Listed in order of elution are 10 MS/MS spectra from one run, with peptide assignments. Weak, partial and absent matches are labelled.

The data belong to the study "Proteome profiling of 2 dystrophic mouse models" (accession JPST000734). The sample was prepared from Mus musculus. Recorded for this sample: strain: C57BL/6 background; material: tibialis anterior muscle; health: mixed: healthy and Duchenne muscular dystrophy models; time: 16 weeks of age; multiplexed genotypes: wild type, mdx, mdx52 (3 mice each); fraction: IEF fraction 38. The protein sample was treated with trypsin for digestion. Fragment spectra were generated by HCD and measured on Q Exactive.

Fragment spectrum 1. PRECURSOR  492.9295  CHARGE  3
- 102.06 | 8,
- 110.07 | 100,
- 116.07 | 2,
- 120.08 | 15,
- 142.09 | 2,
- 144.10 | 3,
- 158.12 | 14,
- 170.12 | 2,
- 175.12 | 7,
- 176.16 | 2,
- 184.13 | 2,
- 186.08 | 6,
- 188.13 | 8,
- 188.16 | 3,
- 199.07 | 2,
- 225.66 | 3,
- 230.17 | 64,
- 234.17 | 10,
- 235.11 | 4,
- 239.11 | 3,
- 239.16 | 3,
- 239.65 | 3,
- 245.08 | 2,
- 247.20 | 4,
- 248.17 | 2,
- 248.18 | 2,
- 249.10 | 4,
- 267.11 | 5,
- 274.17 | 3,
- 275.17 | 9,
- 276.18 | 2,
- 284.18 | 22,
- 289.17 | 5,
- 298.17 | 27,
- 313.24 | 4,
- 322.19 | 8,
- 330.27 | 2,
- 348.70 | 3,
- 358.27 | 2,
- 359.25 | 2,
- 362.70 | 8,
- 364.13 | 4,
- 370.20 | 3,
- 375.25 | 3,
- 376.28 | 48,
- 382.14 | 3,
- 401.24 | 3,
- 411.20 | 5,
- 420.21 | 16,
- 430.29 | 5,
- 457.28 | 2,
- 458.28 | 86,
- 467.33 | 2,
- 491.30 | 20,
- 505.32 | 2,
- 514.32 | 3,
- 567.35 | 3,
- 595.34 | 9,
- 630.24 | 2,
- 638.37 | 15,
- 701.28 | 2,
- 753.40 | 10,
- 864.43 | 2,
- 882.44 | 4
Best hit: [+229.1629]-K[+100.0160]HEDFDK[+229.1629]
Probability correct: 90%
Also possible: -
Monoisotopic mass: 1475.7662 Da
Peaks accounted for: 102.06 = E immonium | 110.07 = H immonium | 120.08 = F immonium | 230.17 = whole tag | 239.11 = int. HE-CO | 245.08 = int. ED | 249.10 = int. HE-H2O | 267.11 = int. HE | 289.17 = b(2)-H2O++ | 298.17 = b(2)++ | 358.27 = y(1)-H2O | 359.25 = y(1)-NH3 | 362.70 = b(3)++ | 364.13 = int. HED-H2O | 376.28 = y(1) | 382.14 = int. HED | 411.20 = b(4)-H2O++ | 420.21 = b(4)++ | 430.29 = a(1) | 458.28 = b(1) | 491.30 = y(2) | 567.35 = a(2) | 595.34 = b(2) | 638.37 = y(3) | 753.40 = y(4) | 864.43 = y(5)-H2O | 882.44 = y(5)

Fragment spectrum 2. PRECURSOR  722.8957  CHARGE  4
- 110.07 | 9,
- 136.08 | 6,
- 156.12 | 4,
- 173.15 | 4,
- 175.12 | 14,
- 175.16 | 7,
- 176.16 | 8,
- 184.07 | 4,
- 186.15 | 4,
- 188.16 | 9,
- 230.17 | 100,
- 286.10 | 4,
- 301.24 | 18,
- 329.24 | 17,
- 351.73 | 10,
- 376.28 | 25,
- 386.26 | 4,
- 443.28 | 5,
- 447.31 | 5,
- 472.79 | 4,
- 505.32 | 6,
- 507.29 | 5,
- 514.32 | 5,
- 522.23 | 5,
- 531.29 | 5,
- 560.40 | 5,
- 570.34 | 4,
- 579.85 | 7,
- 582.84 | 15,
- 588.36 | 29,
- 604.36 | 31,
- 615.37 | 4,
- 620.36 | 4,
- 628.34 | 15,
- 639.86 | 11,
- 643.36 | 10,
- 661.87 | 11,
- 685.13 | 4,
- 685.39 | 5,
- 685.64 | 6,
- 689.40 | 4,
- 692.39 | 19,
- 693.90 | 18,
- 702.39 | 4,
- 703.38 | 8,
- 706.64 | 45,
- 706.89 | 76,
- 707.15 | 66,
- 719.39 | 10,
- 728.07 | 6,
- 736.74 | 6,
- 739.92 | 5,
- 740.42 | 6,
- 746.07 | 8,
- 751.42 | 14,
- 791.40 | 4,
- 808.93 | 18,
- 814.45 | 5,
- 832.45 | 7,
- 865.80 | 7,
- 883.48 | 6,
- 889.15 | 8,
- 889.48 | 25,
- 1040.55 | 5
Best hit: [+229.1629]-VGGAEGTK[+229.1629]LDDDFK[+229.1629]DM[+15.9949]EK[+229.1629] at M+1
Probability correct: 99%
Also possible: -
Monoisotopic mass: 2886.5456 Da
Peaks accounted for: 230.17 = whole tag | 301.24 = a(1) | 329.24 = b(1) | 376.28 = y(1) | 386.26 = b(2) | 443.28 = b(3) | 505.32 = y(2) | 514.32 = b(4) | 579.85 = b(8)++ | 588.36 = y(3)-CH4SO | 615.37 = a(5) | 643.36 = b(5) | 685.39 = b(10)-NH3++ | 693.90 = b(10)++ | 703.38 = y(4)-CH4SO | 706.64 = parent-CH4SO++++ | 706.89 = parent-CH4SO++++ isotope | 707.15 = parent-CH4SO++++ 2nd isotope | 746.07 = b(15)+++ | 751.42 = b(11)++ | 808.93 = b(12)++

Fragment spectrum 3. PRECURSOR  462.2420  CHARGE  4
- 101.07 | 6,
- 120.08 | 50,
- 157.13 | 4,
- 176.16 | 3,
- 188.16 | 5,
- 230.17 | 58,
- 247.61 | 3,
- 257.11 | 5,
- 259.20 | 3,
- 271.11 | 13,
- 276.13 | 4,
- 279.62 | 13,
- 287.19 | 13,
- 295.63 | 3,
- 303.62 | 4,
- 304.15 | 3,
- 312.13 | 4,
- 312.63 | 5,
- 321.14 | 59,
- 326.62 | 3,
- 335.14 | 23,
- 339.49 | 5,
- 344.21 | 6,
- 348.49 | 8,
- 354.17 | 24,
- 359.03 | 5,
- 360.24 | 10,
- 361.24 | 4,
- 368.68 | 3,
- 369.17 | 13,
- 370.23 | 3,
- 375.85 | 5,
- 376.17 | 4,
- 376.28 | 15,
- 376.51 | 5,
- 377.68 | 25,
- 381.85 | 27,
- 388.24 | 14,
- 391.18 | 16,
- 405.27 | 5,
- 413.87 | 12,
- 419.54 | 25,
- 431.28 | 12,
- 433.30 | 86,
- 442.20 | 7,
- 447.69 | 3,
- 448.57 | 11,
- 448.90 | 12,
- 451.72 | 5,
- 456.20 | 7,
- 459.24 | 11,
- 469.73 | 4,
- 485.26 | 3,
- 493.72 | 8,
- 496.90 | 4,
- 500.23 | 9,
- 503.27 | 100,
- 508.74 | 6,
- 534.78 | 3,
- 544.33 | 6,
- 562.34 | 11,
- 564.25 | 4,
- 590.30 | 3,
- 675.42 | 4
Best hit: not identified

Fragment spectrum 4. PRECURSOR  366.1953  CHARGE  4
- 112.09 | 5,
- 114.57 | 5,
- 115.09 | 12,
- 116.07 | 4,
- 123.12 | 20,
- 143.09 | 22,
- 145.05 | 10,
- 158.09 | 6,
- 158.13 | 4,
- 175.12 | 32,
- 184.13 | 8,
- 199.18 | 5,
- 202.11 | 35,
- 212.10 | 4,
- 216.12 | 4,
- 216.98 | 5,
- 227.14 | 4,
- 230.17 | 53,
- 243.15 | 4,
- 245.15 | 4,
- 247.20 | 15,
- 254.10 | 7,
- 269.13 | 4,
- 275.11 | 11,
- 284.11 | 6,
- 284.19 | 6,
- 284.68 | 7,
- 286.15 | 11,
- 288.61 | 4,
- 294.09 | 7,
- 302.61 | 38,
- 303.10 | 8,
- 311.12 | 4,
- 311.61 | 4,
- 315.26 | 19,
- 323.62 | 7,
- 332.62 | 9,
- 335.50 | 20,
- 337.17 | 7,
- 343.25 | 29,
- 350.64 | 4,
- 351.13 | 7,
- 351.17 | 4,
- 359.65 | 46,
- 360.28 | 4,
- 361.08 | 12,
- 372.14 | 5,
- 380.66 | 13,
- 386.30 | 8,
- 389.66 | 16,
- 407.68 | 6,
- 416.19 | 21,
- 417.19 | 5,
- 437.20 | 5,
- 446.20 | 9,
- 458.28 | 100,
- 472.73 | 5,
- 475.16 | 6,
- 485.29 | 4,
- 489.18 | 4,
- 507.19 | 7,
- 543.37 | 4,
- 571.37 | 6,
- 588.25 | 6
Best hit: [+229.1629]-IDIIPNPQER with a calcium ion in place of two protons (+37.947 Da) (unlocalised)
Probability correct: 90%
Also possible: -
Peaks accounted for: 112.09 = R-NH3 immonium | 158.09 = y(1)-NH3 | 175.12 = y(1) | 230.17 = whole tag | 275.11 = y(4)-H2O++ | 284.11 = y(4)++ | 315.26 = a(1) | 332.62 = y(5)-NH3++ | 343.25 = b(1) | 380.66 = y(6)-H2O++ | 389.66 = y(6)++ | 437.20 = y(7)-H2O++ | 446.20 = y(7)++ | 458.28 = b(2) | 543.37 = a(3) | 571.37 = b(3)

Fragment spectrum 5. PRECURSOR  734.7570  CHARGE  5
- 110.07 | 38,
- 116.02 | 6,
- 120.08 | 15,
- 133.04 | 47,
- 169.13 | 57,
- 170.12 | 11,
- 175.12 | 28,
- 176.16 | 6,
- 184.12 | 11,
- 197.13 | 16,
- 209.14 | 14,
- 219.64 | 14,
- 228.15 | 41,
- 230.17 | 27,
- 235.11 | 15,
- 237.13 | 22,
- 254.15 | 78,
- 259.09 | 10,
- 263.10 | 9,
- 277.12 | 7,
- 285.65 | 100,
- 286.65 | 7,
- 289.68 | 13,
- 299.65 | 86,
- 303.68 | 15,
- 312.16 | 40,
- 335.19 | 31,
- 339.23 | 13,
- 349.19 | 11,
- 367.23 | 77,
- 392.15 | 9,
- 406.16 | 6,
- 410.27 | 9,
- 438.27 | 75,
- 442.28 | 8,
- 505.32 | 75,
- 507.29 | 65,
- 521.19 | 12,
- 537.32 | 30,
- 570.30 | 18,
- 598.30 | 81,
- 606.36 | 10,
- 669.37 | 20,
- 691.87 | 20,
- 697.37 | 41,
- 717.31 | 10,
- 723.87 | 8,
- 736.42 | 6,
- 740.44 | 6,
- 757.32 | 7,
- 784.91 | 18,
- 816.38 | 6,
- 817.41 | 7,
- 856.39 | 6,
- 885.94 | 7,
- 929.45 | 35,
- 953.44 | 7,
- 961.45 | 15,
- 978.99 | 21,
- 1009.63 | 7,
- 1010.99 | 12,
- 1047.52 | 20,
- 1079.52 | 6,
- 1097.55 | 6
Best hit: [+229.1629]-HAC[+57.0215]VPVDFEEVHVSSN[+0.9840]ADEEDIRNAIM[+15.9949]AIR
Probability correct: 75%
Also possible: -
Peaks accounted for: 110.07 = H immonium | 120.08 = F immonium | 133.04 = C(cam) immonium | 175.12 = y(1) | 184.12 = b(1)++ | 219.64 = b(2)++ | 230.17 = whole tag | 299.65 = b(3)++ | 312.16 = int. PVD | 339.23 = a(1) | 349.19 = b(4)++ | 367.23 = b(1) | 392.15 = int. DFE | 406.16 = int. FEE | 410.27 = a(2) | 438.27 = b(2) | 442.28 = y(4)-CH4SO | 505.32 = y(9)-CH4SO++ | 521.19 = int. DFEE | 537.32 = y(9)++ | 570.30 = a(3) | 598.30 = b(3) | 669.37 = a(4) | 691.87 = y(12)-CH4SO++ | 697.37 = b(4) | 717.31 = int. PVDFEE | 723.87 = y(12)++ | 740.44 = y(7)-CH4SO | 929.45 = y(17)-CH4SO++ | 961.45 = y(17)++ | 978.99 = y(18)-CH4SO++ | 1009.63 = y(9)-CH4SO | 1010.99 = y(18)++ | 1047.52 = y(19)-CH4SO++ | 1079.52 = y(19)++

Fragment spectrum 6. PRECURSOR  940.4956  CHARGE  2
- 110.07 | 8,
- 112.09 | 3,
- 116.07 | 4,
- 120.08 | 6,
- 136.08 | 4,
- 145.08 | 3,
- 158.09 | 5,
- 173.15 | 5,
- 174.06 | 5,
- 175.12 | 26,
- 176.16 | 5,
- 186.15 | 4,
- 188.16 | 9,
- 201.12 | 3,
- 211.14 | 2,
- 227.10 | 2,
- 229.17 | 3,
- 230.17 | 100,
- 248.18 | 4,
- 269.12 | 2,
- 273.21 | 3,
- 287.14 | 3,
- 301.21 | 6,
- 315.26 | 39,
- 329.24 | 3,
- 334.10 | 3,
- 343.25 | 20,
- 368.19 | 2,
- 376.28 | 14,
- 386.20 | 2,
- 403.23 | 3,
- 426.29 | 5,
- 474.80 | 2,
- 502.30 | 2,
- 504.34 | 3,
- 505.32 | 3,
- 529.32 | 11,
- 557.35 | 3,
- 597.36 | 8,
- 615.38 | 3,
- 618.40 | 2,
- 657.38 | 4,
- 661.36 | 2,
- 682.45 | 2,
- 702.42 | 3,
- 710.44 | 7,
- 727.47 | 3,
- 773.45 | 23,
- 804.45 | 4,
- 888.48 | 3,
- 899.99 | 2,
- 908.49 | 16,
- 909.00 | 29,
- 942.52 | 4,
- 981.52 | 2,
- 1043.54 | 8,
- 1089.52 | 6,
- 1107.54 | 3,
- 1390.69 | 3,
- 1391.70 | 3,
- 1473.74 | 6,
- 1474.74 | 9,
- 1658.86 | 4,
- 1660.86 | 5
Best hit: [+229.1629]-IM[+15.9949]GNIW[+31.9898]DASLVVER
Probability correct: 85%
Also possible: -
Monoisotopic mass: 1878.9712 Da
Peaks accounted for: 112.09 = R-NH3 immonium | 158.09 = y(1)-NH3 | 175.12 = y(1) | 230.17 = whole tag | 287.14 = y(2)-NH3 | 315.26 = a(1) | 343.25 = b(1) | 386.20 = y(3)-NH3 | 403.23 = y(3) | 426.29 = b(2)-CH4SO | 502.30 = y(4) | 597.36 = b(4)-CH4SO | 615.38 = y(5) | 661.36 = b(4) | 702.42 = y(6) | 710.44 = b(5)-CH4SO | 773.45 = y(7) | 888.48 = y(8) | 908.49 = parent-CH4SO++ | 909.00 = parent-CH4SO++ isotope | 1043.54 = b(7)-CH4SO | 1089.52 = b(7)-H2O | 1107.54 = b(7) | 1390.69 = y(12) | 1391.70 = y(12) isotope | 1473.74 = y(13)-CH4SO | 1474.74 = y(13)-CH4SO isotope

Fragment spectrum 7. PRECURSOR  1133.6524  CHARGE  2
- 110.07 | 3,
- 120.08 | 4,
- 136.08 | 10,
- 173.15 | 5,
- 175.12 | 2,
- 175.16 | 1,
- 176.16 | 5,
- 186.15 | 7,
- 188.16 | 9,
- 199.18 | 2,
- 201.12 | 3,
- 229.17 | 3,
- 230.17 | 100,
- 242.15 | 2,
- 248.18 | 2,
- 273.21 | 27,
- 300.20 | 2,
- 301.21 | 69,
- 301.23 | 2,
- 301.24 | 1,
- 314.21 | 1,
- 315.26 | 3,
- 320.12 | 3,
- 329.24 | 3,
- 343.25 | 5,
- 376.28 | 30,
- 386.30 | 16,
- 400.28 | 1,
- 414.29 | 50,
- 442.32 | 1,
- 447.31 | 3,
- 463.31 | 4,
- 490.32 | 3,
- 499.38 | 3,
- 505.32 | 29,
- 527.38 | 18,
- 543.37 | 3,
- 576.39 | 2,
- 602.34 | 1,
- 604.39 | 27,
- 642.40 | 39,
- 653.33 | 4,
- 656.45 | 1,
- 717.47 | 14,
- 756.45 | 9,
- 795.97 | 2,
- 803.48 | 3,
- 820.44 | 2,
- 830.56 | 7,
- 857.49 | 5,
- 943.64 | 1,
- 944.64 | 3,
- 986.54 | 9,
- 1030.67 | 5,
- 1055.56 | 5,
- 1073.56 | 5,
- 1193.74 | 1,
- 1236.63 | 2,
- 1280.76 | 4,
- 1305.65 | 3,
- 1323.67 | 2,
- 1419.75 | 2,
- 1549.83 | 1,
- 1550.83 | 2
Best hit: unknown

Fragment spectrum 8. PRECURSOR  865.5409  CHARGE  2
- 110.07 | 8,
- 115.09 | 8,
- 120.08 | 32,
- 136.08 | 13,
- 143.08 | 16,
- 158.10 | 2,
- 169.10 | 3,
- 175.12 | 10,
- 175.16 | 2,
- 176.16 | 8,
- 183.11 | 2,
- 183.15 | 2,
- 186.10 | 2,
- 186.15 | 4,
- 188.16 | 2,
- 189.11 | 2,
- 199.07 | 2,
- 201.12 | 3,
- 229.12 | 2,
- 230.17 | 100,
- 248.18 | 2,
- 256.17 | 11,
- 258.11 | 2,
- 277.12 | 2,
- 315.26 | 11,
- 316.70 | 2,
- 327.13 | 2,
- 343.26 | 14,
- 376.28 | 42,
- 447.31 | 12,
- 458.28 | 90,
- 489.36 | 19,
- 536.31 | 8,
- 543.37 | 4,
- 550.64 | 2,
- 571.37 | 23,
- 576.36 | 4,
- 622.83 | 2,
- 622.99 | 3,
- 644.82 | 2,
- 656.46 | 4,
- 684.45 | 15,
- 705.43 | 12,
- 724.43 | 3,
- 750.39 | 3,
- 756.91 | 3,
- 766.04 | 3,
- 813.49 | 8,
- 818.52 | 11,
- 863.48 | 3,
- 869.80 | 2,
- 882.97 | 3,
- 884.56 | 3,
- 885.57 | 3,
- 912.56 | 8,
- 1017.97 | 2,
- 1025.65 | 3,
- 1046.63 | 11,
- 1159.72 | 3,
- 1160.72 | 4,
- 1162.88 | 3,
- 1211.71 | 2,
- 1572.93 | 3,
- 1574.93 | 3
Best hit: not identified

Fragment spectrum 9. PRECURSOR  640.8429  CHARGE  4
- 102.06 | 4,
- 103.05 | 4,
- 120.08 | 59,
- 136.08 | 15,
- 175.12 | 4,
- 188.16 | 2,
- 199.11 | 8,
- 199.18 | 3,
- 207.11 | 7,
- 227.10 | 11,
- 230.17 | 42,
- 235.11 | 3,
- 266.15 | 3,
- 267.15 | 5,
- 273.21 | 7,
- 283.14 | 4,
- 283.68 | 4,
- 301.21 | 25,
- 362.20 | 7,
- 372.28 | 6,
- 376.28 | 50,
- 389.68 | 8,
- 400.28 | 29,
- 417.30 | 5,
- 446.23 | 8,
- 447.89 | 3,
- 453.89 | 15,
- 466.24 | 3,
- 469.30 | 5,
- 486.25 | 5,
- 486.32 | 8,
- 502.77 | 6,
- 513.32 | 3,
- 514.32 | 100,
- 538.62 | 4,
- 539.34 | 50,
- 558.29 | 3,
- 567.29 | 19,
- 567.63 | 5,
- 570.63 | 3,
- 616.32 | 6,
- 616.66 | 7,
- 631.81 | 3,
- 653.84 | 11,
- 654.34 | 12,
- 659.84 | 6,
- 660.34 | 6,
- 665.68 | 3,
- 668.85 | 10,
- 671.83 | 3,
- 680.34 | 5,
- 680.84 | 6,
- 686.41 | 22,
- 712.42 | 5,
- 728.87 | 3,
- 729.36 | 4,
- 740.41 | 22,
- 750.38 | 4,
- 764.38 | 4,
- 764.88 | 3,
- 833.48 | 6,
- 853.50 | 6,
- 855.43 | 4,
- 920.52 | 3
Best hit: [+229.1629]-AVNPELLEEPPALSFFYK[+229.1629] + a calcium ion in place of two protons (+37.947 Da) (site open)
Probability correct: 90%
Also possible: -
Peaks accounted for: 102.06 = E immonium | 120.08 = F immonium | 136.08 = Y immonium | 199.11 = int. PE-CO | 207.11 = int. SF-CO | 227.10 = int. PE | 230.17 = whole tag | 235.11 = int. SF | 266.15 = int. PPA | 273.21 = a(1) | 301.21 = b(1) | 372.28 = a(2) | 376.28 = y(1) | 400.28 = b(2) | 486.32 = a(3) | 514.32 = b(3) | 539.34 = y(2) | 686.41 = y(3) | 712.42 = a(5) | 740.41 = b(5) | 833.48 = y(4) | 853.50 = b(6) | 920.52 = y(5)

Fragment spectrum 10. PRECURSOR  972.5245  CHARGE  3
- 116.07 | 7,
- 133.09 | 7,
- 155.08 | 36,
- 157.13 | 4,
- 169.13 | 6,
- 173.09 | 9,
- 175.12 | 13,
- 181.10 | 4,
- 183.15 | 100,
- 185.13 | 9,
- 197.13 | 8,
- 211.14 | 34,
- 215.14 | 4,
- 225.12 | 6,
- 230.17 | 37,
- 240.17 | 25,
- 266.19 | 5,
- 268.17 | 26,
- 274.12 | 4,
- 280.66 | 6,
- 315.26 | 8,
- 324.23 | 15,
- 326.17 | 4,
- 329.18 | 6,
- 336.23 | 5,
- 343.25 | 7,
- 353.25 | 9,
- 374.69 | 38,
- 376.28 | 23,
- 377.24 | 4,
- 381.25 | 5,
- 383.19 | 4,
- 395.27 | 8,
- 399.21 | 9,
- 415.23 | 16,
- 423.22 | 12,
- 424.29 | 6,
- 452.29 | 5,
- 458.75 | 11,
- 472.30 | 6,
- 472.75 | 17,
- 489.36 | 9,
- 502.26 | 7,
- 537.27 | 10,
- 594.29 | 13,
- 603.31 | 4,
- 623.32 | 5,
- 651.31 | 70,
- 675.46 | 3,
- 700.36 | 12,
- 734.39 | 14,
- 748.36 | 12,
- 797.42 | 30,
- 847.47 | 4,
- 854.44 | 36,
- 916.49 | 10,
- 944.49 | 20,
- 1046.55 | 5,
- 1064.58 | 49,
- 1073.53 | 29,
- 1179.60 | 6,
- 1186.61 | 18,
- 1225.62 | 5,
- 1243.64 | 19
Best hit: [+229.1629]-FGC[+57.0215]GPPVEIGPILAVDPLGPPTSPE[+14.0157]R
Probability correct: 90%
Also possible: -
Monoisotopic mass: 2914.5466 Da
Peaks accounted for: 175.12 = y(1) | 230.17 = whole tag | 268.17 = int. IGP | 324.23 = int. PIL | 326.17 = int. PVE | 377.24 = b(1) | 381.25 = int. IGPI | 383.19 = int. AVDP | 395.27 = int. PILA | 399.21 = y(7)++ | 415.23 = y(3) | 502.26 = y(4) | 594.29 = b(3) | 603.31 = y(5) | 623.32 = a(4) | 651.31 = b(4) | 700.36 = y(6) | 748.36 = b(5) | 797.42 = y(7) | 854.44 = y(8) | 916.49 = a(7) | 944.49 = b(7) | 1064.58 = y(10) | 1073.53 = b(8) | 1179.60 = y(11) | 1186.61 = b(9) | 1225.62 = b(10)-H2O | 1243.64 = b(10)